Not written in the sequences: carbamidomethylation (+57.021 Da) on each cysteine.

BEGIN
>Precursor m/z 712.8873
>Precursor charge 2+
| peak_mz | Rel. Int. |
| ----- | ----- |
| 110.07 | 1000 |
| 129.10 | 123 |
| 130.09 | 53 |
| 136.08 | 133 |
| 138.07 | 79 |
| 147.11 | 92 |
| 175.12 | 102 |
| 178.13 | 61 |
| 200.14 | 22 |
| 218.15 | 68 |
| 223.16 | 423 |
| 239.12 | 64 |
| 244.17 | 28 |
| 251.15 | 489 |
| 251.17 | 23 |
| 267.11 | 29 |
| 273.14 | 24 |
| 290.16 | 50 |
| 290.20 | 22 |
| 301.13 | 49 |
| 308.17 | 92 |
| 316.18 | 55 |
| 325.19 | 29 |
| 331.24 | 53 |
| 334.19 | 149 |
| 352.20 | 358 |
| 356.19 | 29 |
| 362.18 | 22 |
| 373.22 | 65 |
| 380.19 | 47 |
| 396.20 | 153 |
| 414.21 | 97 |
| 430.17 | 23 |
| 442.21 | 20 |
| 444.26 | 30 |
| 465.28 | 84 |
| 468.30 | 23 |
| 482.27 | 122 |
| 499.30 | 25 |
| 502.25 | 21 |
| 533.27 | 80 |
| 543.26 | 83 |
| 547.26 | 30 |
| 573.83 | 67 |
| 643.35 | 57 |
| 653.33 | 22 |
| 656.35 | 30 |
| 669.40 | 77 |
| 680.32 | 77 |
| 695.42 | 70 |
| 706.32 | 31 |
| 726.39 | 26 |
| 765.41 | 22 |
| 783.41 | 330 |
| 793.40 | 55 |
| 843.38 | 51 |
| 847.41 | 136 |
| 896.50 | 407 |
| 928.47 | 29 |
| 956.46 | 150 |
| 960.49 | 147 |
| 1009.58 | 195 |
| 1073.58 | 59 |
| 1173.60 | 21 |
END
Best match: LTHLLGM[+15.9949]AQAPTR [0.99]
Molecular formula: C61H105N19O18S; Monoisotopic mass: 1423.7606 Da; Mass error: -0.4 ppm; Matched intensity: 48%; Bond coverage: 8 of 12; From protein: Eukaryotic translation initiation factor 3 subunit A (eif3a, Q7RWT1); Location: 377-389; Organism: Neurospora crassa; Residues whose order the peaks leave open: T2-H3, G6-M7, A8-Q9, P11-T12
Peak assignments:
110.07 → immonium H
175.12 → y1
334.19 → b3-H2O
352.20 → b3
356.19 → y3-NH3
373.22 → y3
444.26 → y4
465.28 → b4
643.35 → y6
656.35 → y12^2
726.39 → y7-CH4SO
783.41 → y8-CH4SO
847.41 → y8
896.50 → y9-CH4SO
960.49 → y9
1009.58 → y10-CH4SO
1073.58 → y10

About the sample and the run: Sample source (organism): Neurospora crassa. Peptides were generated by digestion with trypsin. The instrument in this experiment was Q Exactive.